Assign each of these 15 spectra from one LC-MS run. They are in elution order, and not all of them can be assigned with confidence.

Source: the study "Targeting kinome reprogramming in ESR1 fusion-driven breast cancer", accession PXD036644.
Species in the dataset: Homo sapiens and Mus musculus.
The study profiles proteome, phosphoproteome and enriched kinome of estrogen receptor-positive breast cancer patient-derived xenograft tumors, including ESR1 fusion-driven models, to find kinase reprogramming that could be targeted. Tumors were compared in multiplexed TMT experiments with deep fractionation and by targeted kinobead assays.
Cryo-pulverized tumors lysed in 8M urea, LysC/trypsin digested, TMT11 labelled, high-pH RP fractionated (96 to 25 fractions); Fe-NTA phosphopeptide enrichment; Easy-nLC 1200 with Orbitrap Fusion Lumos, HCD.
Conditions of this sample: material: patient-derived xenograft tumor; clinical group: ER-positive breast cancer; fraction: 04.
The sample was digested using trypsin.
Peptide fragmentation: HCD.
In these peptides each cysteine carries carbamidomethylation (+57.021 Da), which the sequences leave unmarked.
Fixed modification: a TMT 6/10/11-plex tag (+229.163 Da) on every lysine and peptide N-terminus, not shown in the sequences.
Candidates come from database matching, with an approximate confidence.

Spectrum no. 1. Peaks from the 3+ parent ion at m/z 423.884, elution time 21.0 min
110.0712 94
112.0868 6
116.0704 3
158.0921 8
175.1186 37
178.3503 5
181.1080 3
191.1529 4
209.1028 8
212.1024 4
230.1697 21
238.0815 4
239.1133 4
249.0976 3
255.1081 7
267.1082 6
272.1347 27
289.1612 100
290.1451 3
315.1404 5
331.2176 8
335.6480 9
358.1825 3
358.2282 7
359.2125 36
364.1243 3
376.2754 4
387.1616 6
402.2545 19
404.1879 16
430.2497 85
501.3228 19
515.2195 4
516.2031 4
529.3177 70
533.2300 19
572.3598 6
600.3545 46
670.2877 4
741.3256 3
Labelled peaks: 175.1186 [y1], 289.1612 [y2], 404.1879 [y3], 533.2300 [y4], 670.2877 [y5], 335.6480 [y5(2+)], 741.3256 [y6], 359.2125 [b1], 430.2497 [b2], 529.3177 [b3], 600.3545 [b4], 158.0921 [y1-NH3], 272.1347 [y2-NH3], 387.1616 [y3-NH3], 515.2195 [y4-H2O], 516.2031 [y4-NH3], 331.2176 [a1], 402.2545 [a2], 501.3228 [a3], 572.3598 [a4], 181.1080 [int AH-CO], 209.1028 [int AH], 239.1133 [int HE-CO], 249.0976 [int HE-H2O], 267.1082 [int HE], 110.0712 [imm H], 112.0868 [imm R-NH3], 230.1697 [intact tag]
Best match: EAVAHEN[+0.9840]NR [85%] or EAVAHENN[+0.9840]R [10%]
Localization is not certain.

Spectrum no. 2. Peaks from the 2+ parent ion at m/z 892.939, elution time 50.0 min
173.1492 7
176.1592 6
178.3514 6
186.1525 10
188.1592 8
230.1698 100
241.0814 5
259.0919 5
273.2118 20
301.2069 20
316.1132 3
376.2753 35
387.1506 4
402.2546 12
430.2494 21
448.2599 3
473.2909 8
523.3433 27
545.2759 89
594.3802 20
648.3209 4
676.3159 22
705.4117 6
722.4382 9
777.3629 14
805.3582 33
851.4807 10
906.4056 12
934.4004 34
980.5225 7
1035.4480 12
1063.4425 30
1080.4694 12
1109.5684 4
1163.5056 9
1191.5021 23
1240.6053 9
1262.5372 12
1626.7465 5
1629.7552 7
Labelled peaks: 376.2753 [y1], 523.3433 [y2], 594.3802 [y3], 722.4382 [y4], 851.4807 [y5], 980.5225 [y6], 1109.5684 [y7], 1240.6053 [y8], 301.2069 [b1], 430.2494 [b2], 545.2759 [b3], 676.3159 [b4], 805.3582 [b5], 934.4004 [b6], 1063.4425 [b7], 1191.5021 [b8], 1262.5372 [b9], 705.4117 [y4-NH3], 273.2118 [a1], 402.2546 [a2], 648.3209 [a4], 777.3629 [a5], 906.4056 [a6], 1035.4480 [a7], 1163.5056 [a8], 241.0814 [int EE-H2O], 259.0919 [int EE], 387.1506 [int EEQ], 230.1698 [intact tag]
Best match: AEDMEEEQAFK [99%]

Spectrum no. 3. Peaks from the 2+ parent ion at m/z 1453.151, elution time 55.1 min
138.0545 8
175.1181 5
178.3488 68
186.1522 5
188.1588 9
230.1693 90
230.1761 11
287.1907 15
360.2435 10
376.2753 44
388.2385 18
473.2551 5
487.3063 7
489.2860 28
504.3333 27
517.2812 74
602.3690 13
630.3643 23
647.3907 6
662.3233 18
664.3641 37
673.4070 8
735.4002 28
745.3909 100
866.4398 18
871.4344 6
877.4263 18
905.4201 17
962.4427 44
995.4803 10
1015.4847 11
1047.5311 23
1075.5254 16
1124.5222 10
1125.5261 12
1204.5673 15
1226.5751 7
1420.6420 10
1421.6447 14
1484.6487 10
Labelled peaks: 376.2753 [y1], 504.3333 [y2], 664.3641 [y3], 735.4002 [y4], 866.4398 [y5], 995.4803 [y6], 1124.5222 [y7], 1484.6487 [y11], 287.1907 [b1], 388.2385 [b2], 517.2812 [b3], 630.3643 [b4], 745.3909 [b5], 905.4201 [b6], 962.4427 [b7], 1075.5254 [b8], 1204.5673 [b9], 1420.6420 [b11], 487.3063 [y2-NH3], 360.2435 [a2], 489.2860 [a3], 602.3690 [a4], 877.4263 [a6], 1047.5311 [a8], 230.1693 [intact tag], 1125.5261 [y7 iso1], 1421.6447 [b11 iso1]
Best match: GTELDCGIETDSGTDEEMACQK via the M+1 peak [99%]

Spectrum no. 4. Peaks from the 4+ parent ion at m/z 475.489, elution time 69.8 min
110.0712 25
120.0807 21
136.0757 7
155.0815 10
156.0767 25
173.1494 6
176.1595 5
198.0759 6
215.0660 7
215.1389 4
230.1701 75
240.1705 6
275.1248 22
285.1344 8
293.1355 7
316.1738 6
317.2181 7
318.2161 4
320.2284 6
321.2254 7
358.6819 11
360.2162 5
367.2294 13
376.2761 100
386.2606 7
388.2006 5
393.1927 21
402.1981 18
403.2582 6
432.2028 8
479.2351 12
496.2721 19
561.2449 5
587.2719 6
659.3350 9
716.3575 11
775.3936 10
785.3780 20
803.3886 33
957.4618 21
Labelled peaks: 156.0767 [y1], 293.1355 [y2], 587.2719 [y4], 367.2294 [b1], 496.2721 [b2], 659.3350 [b3], 716.3575 [b4], 358.6819 [b4(2+)], 803.3886 [b5], 402.1981 [b5(2+)], 957.4618 [b7], 479.2351 [b7(2+)], 275.1248 [y2-H2O], 785.3780 [b5-H2O], 393.1927 [b5-H2O(2+)], 775.3936 [a5], 155.0815 [int PG], 285.1344 [int FH], 432.2028 [int FFH], 561.2449 [int EFFH], 110.0712 [imm H], 120.0807 [imm F], 136.0757 [imm Y], 230.1701 [intact tag]
Best match: HEYGSPGILEFFHH [99%]

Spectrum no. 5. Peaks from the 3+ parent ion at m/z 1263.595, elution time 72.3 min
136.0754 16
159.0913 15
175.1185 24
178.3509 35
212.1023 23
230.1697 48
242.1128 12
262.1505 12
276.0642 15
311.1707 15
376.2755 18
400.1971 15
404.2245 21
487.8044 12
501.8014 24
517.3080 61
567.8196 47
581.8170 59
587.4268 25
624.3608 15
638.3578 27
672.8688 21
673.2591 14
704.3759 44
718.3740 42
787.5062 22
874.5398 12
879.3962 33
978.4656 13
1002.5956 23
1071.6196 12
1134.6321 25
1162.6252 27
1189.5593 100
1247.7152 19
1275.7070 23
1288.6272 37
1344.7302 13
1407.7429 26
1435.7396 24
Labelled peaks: 175.1185 [y1], 262.1505 [y2], 404.2245 [y4], 517.3080 [y5], 879.3962 [y8], 978.4656 [y9], 1189.5593 [y11], 1288.6272 [y12], 587.4268 [b1], 787.5062 [b3], 874.5398 [b4], 1002.5956 [b5], 501.8014 [b5(2+)], 1162.6252 [b6], 581.8170 [b6(2+)], 1275.7070 [b7], 638.3578 [b7(2+)], 1435.7396 [b8], 718.3740 [b8(2+)], 1134.6321 [a6], 1247.7152 [a7], 1407.7429 [a8], 212.1023 [int PN], 242.1128 [int PSG], 276.0642 [int CD], 311.1707 [int VPN], 673.2591 [int PNVSCD], 136.0754 [imm Y], 159.0913 [imm W], 230.1697 [intact tag]
Best match: KAESQCLCPSGWAGAYCDVPNVSCDIAASR via the M+1 peak [99%]

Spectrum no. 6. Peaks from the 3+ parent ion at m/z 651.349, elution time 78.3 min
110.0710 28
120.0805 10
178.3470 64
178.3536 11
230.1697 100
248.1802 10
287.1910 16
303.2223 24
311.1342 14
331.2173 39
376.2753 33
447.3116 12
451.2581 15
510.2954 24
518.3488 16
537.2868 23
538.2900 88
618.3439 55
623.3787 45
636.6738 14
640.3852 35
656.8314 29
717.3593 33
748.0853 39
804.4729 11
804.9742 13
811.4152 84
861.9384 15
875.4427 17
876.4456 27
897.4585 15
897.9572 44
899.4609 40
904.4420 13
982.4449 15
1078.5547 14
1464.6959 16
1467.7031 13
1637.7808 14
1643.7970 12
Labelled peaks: -
Best match: not identified

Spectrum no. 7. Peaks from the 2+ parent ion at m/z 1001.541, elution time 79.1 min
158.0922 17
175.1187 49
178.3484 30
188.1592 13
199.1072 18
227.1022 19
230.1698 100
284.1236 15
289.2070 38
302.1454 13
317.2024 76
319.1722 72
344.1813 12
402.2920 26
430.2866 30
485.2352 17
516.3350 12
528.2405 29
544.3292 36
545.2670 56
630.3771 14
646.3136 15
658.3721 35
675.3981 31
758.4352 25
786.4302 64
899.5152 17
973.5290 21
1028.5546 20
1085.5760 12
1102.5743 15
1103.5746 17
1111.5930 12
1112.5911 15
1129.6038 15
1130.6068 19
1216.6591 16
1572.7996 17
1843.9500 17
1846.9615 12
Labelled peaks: 175.1187 [y1], 319.1722 [y3], 545.2670 [y5], 646.3136 [y6], 973.5290 [y9], 1102.5743 [y10], 317.2024 [b1], 430.2866 [b2], 544.3292 [b3], 658.3721 [b4], 786.4302 [b5], 899.5152 [b6], 1028.5546 [b7], 1129.6038 [b8], 158.0922 [y1-NH3], 302.1454 [y3-NH3], 528.2405 [y5-NH3], 1111.5930 [b8-H2O], 289.2070 [a1], 402.2920 [a2], 516.3350 [a3], 630.3771 [a4], 758.4352 [a5], 199.1072 [int TP], 227.1022 [int PE], 284.1236 [int PEG], 344.1813 [int IET], 485.2352 [int NQIE], 230.1698 [intact tag], 1103.5746 [y10 iso1], 1112.5911 [b8-H2O iso1], 1130.6068 [b8 iso1]
Best match: SLNNQIETLLTPEGSR via the M+1 peak [90%]

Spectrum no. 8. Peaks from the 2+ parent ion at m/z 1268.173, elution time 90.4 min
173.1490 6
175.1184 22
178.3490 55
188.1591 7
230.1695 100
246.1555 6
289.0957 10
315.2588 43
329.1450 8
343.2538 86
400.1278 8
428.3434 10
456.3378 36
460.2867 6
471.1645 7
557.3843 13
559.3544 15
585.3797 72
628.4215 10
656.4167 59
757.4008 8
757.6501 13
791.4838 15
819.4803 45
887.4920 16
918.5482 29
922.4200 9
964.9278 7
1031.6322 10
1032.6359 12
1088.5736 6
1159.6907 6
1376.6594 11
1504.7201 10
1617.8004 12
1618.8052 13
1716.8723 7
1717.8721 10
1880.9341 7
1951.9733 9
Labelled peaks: 175.1184 [y1], 246.1555 [y2], 460.2867 [y4], 559.3544 [y5], 887.4920 [y8], 1617.8004 [y14], 343.2538 [b1], 456.3378 [b2], 585.3797 [b3], 656.4167 [b4], 819.4803 [b5], 918.5482 [b6], 1031.6322 [b7], 1159.6907 [b8], 315.2588 [a1], 428.3434 [a2], 557.3843 [a3], 628.4215 [a4], 791.4838 [a5], 289.0957 [int QC], 329.1450 [int EAQ], 230.1695 [intact tag], 1032.6359 [b7 iso1], 1618.8052 [y14 iso1]
Best match: LIEAYVIQCQ[+0.9840]AEAQEVTIAR [75%] or LIEAYVIQCQAEAQEVTIAR via the M+1 peak [10%] or another sequence or form [15%]

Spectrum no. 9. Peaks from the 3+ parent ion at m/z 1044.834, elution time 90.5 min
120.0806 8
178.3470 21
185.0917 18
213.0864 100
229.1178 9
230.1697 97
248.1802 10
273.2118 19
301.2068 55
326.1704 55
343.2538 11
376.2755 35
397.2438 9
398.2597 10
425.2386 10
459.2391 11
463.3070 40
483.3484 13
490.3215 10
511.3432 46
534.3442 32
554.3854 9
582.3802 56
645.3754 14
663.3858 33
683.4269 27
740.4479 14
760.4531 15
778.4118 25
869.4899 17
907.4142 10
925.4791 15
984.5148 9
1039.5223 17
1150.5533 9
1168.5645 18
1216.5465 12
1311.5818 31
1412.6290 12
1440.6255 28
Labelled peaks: -
Best match: unidentified

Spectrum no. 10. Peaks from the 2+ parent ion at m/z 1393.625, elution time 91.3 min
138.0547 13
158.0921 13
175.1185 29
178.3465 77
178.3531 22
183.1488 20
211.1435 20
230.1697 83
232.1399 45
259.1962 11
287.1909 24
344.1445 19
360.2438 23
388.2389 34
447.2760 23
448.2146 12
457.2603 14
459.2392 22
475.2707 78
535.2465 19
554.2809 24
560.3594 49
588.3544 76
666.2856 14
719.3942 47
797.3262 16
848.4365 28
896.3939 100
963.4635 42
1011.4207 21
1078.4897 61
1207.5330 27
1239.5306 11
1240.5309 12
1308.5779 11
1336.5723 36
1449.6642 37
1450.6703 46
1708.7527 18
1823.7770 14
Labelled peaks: 175.1185 [y1], 232.1399 [y2], 448.2146 [y4], 535.2465 [y5], 666.2856 [y6], 797.3262 [y7], 896.3939 [y8], 1011.4207 [y9], 1239.5306 [y11], 1449.6642 [y13], 287.1909 [b1], 388.2389 [b2], 475.2707 [b3], 588.3544 [b4], 719.3942 [b5], 848.4365 [b6], 963.4635 [b7], 1078.4897 [b8], 1207.5330 [b9], 1336.5723 [b10], 158.0921 [y1-NH3], 457.2603 [b3-H2O], 259.1962 [a1], 360.2438 [a2], 447.2760 [a3], 560.3594 [a4], 1308.5779 [a10], 183.1488 [int PI-CO], 211.1435 [int PI], 344.1445 [int VED], 554.2809 [int PIVED], 230.1697 [intact tag], 1240.5309 [y11 iso1], 1450.6703 [y13 iso1]
Best match: GTSLMEDDEEPIVEDVMMSSEGR via the M+1 peak [99%]

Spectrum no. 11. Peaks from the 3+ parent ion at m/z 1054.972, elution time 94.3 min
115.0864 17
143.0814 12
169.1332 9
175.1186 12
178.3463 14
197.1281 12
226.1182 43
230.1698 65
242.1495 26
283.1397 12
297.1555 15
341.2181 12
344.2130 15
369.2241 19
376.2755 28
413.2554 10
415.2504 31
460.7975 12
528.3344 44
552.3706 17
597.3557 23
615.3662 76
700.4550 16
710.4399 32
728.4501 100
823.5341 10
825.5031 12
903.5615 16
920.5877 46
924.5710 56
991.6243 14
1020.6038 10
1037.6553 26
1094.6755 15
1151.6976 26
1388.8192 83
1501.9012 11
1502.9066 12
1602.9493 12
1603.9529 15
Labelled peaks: 175.1186 [y1], 369.2241 [y3], 823.5341 [y5], 920.5877 [y6], 460.7975 [y6(2+)], 991.6243 [y7], 1388.8192 [y11], 1501.9012 [y12], 1602.9493 [y13], 344.2130 [b1], 415.2504 [b2], 528.3344 [b3], 615.3662 [b4], 728.4501 [b5], 825.5031 [b6], 924.5710 [b7], 1037.6553 [b8], 1094.6755 [b9], 1151.6976 [b10], 903.5615 [y6-NH3], 597.3557 [b4-H2O], 710.4399 [b5-H2O], 700.4550 [a5], 169.1332 [int PV-CO], 197.1281 [int PV], 226.1182 [int PQ], 283.1397 [int GPQ], 297.1555 [int PQA], 552.3706 [int PPK], 230.1698 [intact tag], 1502.9066 [y12 iso1], 1603.9529 [y13 iso1]
Best match: NAISLPVIGGPQALTLPTAQAPPKPPR [90%]

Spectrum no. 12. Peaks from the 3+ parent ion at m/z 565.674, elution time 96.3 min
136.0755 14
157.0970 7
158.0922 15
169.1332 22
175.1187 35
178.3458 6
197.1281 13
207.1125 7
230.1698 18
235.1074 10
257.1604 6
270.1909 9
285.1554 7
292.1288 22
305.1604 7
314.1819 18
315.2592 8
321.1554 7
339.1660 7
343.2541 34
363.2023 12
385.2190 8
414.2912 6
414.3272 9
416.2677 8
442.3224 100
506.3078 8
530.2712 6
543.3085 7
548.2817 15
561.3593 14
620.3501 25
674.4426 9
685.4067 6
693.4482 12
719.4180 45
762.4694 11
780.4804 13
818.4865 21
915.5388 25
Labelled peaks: 175.1187 [y1], 506.3078 [y4], 620.3501 [y5], 719.4180 [y6], 818.4865 [y7], 915.5388 [y8], 343.2541 [b1], 442.3224 [b2], 693.4482 [b5], 780.4804 [b6], 158.0922 [y1-NH3], 305.1604 [y2-NH3], 762.4694 [b6-H2O], 315.2592 [a1], 414.3272 [a2], 169.1332 [int VP-CO], 197.1281 [int VP], 285.1554 [int VNA], 339.1660 [int PPGS], 230.1698 [intact tag]
Best match: LVPPGSPVVNALFR [99%]

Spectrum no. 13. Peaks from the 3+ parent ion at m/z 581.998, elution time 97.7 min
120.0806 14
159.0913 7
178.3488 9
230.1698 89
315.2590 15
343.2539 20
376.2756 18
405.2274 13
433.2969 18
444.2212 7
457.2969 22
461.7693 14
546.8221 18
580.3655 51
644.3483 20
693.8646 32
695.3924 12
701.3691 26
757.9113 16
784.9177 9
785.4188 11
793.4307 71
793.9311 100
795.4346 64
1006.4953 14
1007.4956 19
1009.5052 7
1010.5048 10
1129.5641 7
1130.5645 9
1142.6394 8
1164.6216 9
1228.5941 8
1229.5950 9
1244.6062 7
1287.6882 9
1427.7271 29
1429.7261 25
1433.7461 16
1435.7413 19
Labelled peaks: 376.2756 [y1], 433.2969 [y2], 580.3655 [y3], 1287.6882 [y9], 644.3483 [y9(2+)], 701.3691 [y10(2+)], 343.2539 [b1], 457.2969 [b2], 1164.6216 [b8], 315.2590 [a1], 120.0806 [imm F], 230.1698 [intact tag]
Best match: LNPNFLVDFGK plus a sodium ion in place of a proton (+21.982 Da), site not determined [90%]

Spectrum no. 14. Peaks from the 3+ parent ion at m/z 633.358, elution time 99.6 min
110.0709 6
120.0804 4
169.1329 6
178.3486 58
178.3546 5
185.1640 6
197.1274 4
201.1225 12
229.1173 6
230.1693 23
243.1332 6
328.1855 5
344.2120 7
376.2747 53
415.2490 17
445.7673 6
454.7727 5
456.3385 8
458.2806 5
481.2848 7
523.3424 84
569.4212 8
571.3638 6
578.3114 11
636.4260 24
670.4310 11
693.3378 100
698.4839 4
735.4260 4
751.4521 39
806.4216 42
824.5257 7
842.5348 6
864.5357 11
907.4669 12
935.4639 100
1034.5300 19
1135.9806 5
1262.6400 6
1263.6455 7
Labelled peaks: 376.2747 [y1], 523.3424 [y2], 636.4260 [y3], 751.4521 [y4], 864.5357 [y5], 344.2120 [b1], 415.2490 [b2], 578.3114 [b3], 693.3378 [b4], 806.4216 [b5], 935.4639 [b6], 1034.5300 [b7], 1262.6400 [b9], 907.4669 [a6], 201.1225 [int DL-CO], 229.1173 [int DL], 243.1332 [int LE], 328.1855 [int VID], 120.0804 [imm F], 230.1693 [intact tag], 1263.6455 [b9 iso1]
Best match: NAYDLEVIDIFK [99%]

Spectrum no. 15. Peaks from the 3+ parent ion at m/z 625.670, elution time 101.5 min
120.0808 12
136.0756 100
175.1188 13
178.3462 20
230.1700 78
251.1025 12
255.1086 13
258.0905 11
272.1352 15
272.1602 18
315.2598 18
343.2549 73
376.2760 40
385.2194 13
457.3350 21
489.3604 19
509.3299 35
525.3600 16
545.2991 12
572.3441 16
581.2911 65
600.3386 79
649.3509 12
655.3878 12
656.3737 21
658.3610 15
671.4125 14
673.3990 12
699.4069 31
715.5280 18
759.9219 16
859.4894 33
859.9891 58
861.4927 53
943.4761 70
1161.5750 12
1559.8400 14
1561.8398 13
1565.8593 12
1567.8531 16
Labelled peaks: 175.1188 [y1], 272.1352 [y2], 385.2194 [y3], 656.3737 [y6], 343.2549 [b1], 600.3386 [b3], 699.4069 [b4], 943.4761 [b6], 255.1086 [y2-NH3], 315.2598 [a1], 572.3441 [a3], 671.4125 [a4], 258.0905 [int PC], 272.1602 [int LSA], 136.0756 [imm Y], 230.1700 [intact tag]
Best match: LPCVEDYLSAILN[-17.0265]R [40%] or another sequence or form [60%]